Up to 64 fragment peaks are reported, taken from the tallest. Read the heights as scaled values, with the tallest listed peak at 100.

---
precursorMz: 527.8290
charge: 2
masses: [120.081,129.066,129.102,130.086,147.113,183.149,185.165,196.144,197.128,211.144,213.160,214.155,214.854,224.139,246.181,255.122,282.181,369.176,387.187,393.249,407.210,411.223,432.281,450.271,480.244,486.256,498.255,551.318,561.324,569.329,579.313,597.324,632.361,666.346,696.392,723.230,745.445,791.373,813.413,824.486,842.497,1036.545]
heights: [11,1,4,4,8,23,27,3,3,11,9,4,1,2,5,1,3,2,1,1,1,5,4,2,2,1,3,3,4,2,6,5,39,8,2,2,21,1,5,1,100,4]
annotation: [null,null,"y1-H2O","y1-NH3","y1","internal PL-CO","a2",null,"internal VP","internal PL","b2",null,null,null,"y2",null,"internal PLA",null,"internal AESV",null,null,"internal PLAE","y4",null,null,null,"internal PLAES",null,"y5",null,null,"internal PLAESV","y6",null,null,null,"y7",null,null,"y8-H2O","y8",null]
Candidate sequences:
- LVPLAESVVK 99%
PTMs: none; Molecular formula: C49H87N11O14; Calculated mass: 1053.6434 Da; Share of listed intensity explained: 81%; Backbone bonds with an ion: 7 of 9; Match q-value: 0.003; From protein: Thymidine kinase, cytosolic (TK1, P04183); Residues: 139-148; Species: Homo sapiens; Precursor neutral mass: 1053.643 Da; Peptide ends: one end was not made by the enzyme; Residues the ladder does not order: L1-V2, S7-V8

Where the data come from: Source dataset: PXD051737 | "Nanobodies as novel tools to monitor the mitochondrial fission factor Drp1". Biological source: Homo sapiens. Sample conditions: strain: U2OS; material: cell lysate pull-down (bound fraction); extract: nanotrap immunoprecipitation. The enzyme used for digestion was trypsin. Measured on Q Exactive HF. Fragment peaks have been charge-reduced to 1+ wherever their charge could be determined.